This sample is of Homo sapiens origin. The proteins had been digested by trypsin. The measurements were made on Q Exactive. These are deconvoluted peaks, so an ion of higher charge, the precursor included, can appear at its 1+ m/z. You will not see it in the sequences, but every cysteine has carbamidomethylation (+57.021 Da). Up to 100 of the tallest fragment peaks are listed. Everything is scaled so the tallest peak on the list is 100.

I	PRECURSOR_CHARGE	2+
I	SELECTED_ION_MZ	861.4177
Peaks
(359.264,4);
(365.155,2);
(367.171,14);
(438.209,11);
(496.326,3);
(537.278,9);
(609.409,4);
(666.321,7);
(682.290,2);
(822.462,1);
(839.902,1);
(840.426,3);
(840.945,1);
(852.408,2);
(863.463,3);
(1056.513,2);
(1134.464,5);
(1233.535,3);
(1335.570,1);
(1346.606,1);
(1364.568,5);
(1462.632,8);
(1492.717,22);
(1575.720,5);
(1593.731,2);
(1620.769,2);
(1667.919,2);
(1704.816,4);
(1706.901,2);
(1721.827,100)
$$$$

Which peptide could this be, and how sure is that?
1. TQHAVEGDCDIHVLK: very strong, 99%

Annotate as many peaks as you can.
359.264 -> y3, 367.171 -> b3, 438.209 -> b4, 496.326 -> y4, 537.278 -> b5, 609.409 -> y5, 666.321 -> b6, 682.290 -> b12++, 852.408 -> prec-H2O++, 1056.513 -> y9, 1462.632 -> b13, 1492.717 -> y13, 1575.720 -> b14, 1620.769 -> y14, 1721.827 -> prec

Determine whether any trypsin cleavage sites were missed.
Count: 0.

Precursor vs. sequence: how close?
The expected m/z is 861.4174, making the error +0.3 ppm.

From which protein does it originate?
Alpha-2-HS-glycoprotein (AHSG, P12763, Bos taurus), residues 106 to 120.